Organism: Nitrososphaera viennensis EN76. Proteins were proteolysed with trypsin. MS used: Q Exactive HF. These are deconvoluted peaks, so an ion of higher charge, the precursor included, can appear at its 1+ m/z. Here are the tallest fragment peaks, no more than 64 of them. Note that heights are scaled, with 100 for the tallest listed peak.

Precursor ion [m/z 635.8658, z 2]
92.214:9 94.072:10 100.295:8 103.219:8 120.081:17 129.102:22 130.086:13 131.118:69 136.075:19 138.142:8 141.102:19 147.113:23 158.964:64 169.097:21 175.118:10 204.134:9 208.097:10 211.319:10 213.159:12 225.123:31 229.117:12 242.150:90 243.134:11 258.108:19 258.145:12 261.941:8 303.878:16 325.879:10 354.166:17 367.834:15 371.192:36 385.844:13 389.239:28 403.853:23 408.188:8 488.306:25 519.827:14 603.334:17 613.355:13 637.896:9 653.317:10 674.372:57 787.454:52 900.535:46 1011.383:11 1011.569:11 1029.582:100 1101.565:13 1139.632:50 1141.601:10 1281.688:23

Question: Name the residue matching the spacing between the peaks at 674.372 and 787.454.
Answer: The spacing comes out at 113.082. That corresponds to leucine or isoleucine (L/I), residue mass 113.084.

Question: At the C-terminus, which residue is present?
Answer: That is lysine (K).

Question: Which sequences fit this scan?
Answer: LQELLADVLEK
Chance of being right: 0.99

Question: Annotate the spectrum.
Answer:
  147.113 y1
  389.239 y3
  488.306 y4
  603.334 y5
  674.372 y6
  787.454 y7
  900.535 y8
  1029.582 y9
  242.150 b2
  371.192 b3
  129.102 y1-H2O
  130.086 y1-NH3
  258.145 y2-H2O
  1011.569 y9-H2O
  1139.632 y10-H2O
  225.123 b2-NH3
  354.166 b3-NH3
  213.159 internal VL
  243.134 internal EL
  258.108 internal QE

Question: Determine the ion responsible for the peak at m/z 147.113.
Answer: At m/z 147.113 the ion is y1, which denotes the last residue (K), charge 1+.

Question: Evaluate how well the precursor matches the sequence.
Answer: theoretical_mz=635.8663; error=-0.8 ppm.